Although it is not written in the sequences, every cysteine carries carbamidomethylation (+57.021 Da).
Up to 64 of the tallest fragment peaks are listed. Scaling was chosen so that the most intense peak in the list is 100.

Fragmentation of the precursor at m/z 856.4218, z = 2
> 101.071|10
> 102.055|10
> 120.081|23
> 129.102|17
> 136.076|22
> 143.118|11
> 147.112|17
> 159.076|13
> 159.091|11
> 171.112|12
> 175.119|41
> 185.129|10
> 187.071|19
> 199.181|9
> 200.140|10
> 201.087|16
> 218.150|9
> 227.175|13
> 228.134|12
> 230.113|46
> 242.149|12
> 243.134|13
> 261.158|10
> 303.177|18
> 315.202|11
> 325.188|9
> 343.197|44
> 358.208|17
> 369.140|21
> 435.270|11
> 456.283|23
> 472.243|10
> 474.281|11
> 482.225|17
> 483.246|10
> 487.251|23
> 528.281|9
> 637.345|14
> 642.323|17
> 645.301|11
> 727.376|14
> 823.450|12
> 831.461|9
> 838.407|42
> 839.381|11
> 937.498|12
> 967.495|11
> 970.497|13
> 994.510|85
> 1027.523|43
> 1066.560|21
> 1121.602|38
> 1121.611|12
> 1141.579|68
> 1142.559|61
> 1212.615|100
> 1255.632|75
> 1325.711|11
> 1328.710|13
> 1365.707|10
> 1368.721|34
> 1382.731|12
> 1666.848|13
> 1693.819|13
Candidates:
- EAEGLAFGNSVYWIR [99%]
Mods: none
Molecular formula: C79H114N20O23
Calculated monoisotopic mass: 1710.8366 Da
Precursor mass error: -4.4 ppm
Explained intensity: 35%
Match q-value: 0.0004
Measured neutral mass: 1710.829 Da
Residues whose order the peaks leave open: E1-A2, G8-N9, S10-V11, W13-I14
Peak labels:
175.119 → y1
474.281 → y3
637.345 → y4
823.450 → y6
994.510 → y8
1141.579 → y9
1212.615 → y10
1325.711 → y11
1382.731 → y12
201.087 → b2
369.140 → b4-H2O
482.225 → b5-H2O
102.055 → a1
242.149 → int(GLA)
120.081 → imm. F
136.076 → imm. Y
159.091 → imm. W

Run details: The biological source of the sample is Nicotiana benthamiana. The sample: material: leaf nuclear fractions and isolated Cajal bodies; extract: fluorescence-activated sorted nuclei and particles, crosslink reversed; method: label-free, Orbitrap Exploris 480, top20 HCD; pooled peak list. Digested with trypsin. These are deconvoluted peaks, so an ion of higher charge, the precursor included, can appear at its 1+ m/z.